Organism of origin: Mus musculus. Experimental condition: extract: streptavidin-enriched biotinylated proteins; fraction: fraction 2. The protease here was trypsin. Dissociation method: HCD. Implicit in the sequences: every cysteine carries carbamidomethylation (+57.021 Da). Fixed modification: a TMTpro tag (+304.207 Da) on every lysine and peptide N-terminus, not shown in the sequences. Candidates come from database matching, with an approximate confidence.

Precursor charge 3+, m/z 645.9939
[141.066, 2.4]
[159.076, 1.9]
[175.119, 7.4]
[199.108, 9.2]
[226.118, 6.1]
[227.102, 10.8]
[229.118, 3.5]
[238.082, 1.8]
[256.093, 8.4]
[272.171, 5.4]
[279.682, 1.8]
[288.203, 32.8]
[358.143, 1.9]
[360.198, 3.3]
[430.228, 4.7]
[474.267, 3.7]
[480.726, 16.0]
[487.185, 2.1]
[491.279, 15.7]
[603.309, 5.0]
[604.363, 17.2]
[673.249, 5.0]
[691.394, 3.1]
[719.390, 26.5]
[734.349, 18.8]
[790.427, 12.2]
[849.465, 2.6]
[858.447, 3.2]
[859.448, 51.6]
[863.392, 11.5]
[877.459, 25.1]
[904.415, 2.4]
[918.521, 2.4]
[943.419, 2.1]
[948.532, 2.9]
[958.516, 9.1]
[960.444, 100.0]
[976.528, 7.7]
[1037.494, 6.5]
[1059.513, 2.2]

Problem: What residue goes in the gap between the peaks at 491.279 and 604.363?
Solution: The interval measures 113.084 and matches leucine or isoleucine (L/I), residue mass 113.084.

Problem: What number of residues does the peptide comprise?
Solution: The peptide is 15 residues long.

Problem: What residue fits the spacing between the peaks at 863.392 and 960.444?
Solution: A gap of 97.052 fits proline (P), residue mass 97.053.

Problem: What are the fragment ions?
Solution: 175.119 (y1), 288.203 (y2), 474.267 (y4), 603.309 (y5), 734.349 (y6), 863.392 (y7), 960.444 (y8), 480.726 (y8++), 1059.513 (y9), 491.279 (b2), 604.363 (b3), 719.390 (b4), 790.427 (b5), 877.459 (b6), 976.528 (b7), 943.419 (y8-NH3), 859.448 (b6-H2O), 958.516 (b7-H2O), 691.394 (a4), 849.465 (a6), 948.532 (a7), 141.066 (AS-H2O internal), 159.076 (AS internal), 199.108 (PE-CO internal), 227.102 (PE internal), 229.118 (ID internal), 358.143 (PEM internal), 487.185 (PEME internal), 673.249 (PEMEAD internal)

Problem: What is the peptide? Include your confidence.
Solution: GEIDASVPEMEADLR
Confidence in the match: confident, 99%

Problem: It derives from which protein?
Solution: AHNAK nucleoprotein (Ahnak, E9Q616), residues 1909 to 1923.